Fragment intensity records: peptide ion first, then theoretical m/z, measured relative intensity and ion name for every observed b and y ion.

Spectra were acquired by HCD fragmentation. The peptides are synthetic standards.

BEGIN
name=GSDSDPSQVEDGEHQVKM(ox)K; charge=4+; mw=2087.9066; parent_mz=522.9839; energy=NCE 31
[145.061, 28] [b(2)], [147.113, 16] [y(1)], [260.088, 5] [b(3)], [294.148, 17] [y(2)], [347.120, 4] [b(4)], [393.718, 4] [y(6)²⁺], [422.243, 10] [y(3)], [439.215, 3] [y(11)³⁺]
[462.147, 33] [b(5)], [486.750, 45] [y(8)²⁺], [543.263, 49] [y(14)³⁺], [544.264, 90] [y(9)²⁺], [559.199, 9] [b(6)], [581.605, 4] [y(15)³⁺], [599.263, 3] [b(17)³⁺], [608.785, 100] [y(10)²⁺]
[646.231, 16] [b(7)], [658.319, 86] [y(11)²⁺], [722.348, 9] [y(12)²⁺], [765.865, 15] [y(13)²⁺], [774.290, 35] [b(8)], [786.429, 5] [y(6)], [814.391, 25] [y(14)²⁺], [972.493, 4] [y(8)]
[1087.520, 10] [y(9)]
END

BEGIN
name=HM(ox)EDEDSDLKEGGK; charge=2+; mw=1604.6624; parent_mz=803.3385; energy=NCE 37
[204.134, 36] [y(2)], [261.156, 90] [y(3)], [285.102, 39] [b(2)], [390.198, 100] [y(4)], [518.293, 58] [y(5)], [631.377, 83] [y(6)], [701.775, 25] [b(12)²⁺], [833.436, 30] [y(8)]
[975.300, 45] [b(8)], [1192.533, 33] [y(11)], [1321.575, 31] [y(12)]
END

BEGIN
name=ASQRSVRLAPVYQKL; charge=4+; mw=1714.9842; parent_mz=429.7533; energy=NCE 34
[132.102, 2] [y(1)], [159.076, 1] [b(2)], [222.122, 1] [b(4)²⁺], [260.197, 18] [y(2)], [276.163, 1] [y(4)²⁺], [300.179, 1] [b(8)³⁺], [323.858, 2] [b(9)³⁺], [388.255, 3] [y(3)]
[393.222, 13] [b(7)²⁺], [449.764, 18] [b(8)²⁺], [485.283, 100] [b(9)²⁺], [533.809, 6] [b(10)²⁺], [548.990, 1] [y(14)³⁺], [551.319, 9] [y(4)], [583.344, 9] [b(11)²⁺], [650.387, 1] [y(5)]
[664.875, 1] [b(12)²⁺], [898.522, 1] [b(8)], [1066.612, 1] [b(10)]
END

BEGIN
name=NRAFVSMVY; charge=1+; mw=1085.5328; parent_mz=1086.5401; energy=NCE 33
[182.081, 6] [y(1)], [271.151, 53] [b(2)], [281.150, 9] [y(2)], [342.188, 31] [b(3)], [489.257, 27] [b(4)], [499.222, 7] [y(4)], [588.325, 25] [b(5)], [806.398, 57] [b(7)]
[905.466, 100] [b(8)], [972.497, 17] [y(8)]
END

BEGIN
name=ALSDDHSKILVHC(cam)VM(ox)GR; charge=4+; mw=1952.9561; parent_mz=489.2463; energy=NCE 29
[175.119, 1] [y(1)], [185.128, 8] [b(2)], [272.160, 1] [b(3)], [319.641, 1] [y(5)²⁺], [379.176, 1] [y(3)], [388.171, 7] [y(6)²⁺], [437.705, 1] [y(7)²⁺], [439.237, 1] [y(11)³⁺]
[478.244, 3] [y(4)], [484.924, 6] [y(12)³⁺], [494.247, 2] [y(8)²⁺], [523.266, 8] [y(13)³⁺], [550.789, 2] [y(9)²⁺], [561.608, 6] [y(14)³⁺], [590.619, 100] [y(15)³⁺], [593.955, 3] [b(16)³⁺]
[614.836, 2] [y(10)²⁺], [628.314, 12] [y(16)³⁺], [638.275, 7] [y(5)], [639.273, 1] [b(6)], [658.352, 5] [y(11)²⁺], [658.852, 3] [b(12)²⁺], [726.882, 1] [y(12)²⁺], [775.334, 3] [y(6)]
[784.395, 1] [y(13)²⁺], [841.909, 1] [y(14)²⁺], [874.402, 1] [y(7)]
END

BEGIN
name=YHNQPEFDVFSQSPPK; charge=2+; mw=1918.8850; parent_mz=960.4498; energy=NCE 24
[301.130, 58] [b(2)], [341.218, 34] [y(3)], [415.172, 15] [b(3)], [543.231, 56] [b(4)], [878.918, 30] [y(15)²⁺], [1130.490, 12] [b(9)], [1151.573, 9] [y(10)], [1277.559, 12] [b(10)]
[1377.668, 100] [y(12)], [1492.649, 11] [b(12)], [1505.727, 16] [y(13)], [1579.681, 22] [b(13)], [1619.770, 44] [y(14)]
END

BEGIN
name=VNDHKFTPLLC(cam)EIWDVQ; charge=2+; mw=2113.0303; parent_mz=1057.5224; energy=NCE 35
[147.076, 100] [y(1)], [246.145, 65] [y(2)], [466.204, 55] [b(4)], [526.780, 30] [b(9)²⁺], [583.322, 18] [b(10)²⁺], [594.299, 76] [b(5)], [663.337, 19] [b(11)²⁺], [727.858, 41] [b(12)²⁺]
[741.368, 45] [b(6)], [842.416, 62] [b(7)], [939.468, 14] [b(8)], [984.488, 12] [b(16)²⁺], [1052.552, 29] [b(9)], [1165.636, 27] [b(10)], [1454.710, 25] [b(12)], [1567.794, 13] [b(13)]
END

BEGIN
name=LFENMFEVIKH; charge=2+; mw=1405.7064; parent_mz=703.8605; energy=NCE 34
[156.077, 100] [y(1)], [261.160, 36] [b(2)], [284.172, 27] [y(2)], [390.202, 10] [b(3)], [397.256, 13] [y(3)], [496.324, 9] [y(4)], [625.367, 7] [y(5)], [647.318, 5] [y(10)²⁺]
[772.435, 17] [y(6)], [903.476, 8] [y(7)], [1017.519, 17] [y(8)], [1146.561, 18] [y(9)], [1293.630, 5] [y(10)]
END

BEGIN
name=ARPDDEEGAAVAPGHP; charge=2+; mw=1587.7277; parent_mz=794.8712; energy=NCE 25
[116.071, 1] [y(1)], [228.146, 3] [b(2)], [253.130, 4] [y(2)], [310.151, 2] [y(3)], [407.204, 34] [y(4)], [440.225, 4] [b(4)], [478.241, 9] [y(5)], [506.720, 2] [b(10)²⁺]
[555.252, 4] [b(5)], [556.254, 4] [b(11)²⁺], [577.309, 1] [y(6)], [591.773, 2] [b(12)²⁺], [640.299, 1] [b(13)²⁺], [648.346, 1] [y(7)], [681.302, 1] [y(14)²⁺], [684.295, 1] [b(6)]
[737.339, 100] [b(15)²⁺], [776.405, 1] [y(9)], [813.337, 2] [b(7)], [905.448, 1] [y(10)], [941.396, 2] [b(9)], [1012.433, 3] [b(10)], [1034.490, 3] [y(11)], [1111.501, 13] [b(11)]
[1149.517, 2] [y(12)], [1182.539, 39] [b(12)], [1336.613, 8] [b(14)], [1361.597, 2] [y(14)], [1473.672, 1] [b(15)]
END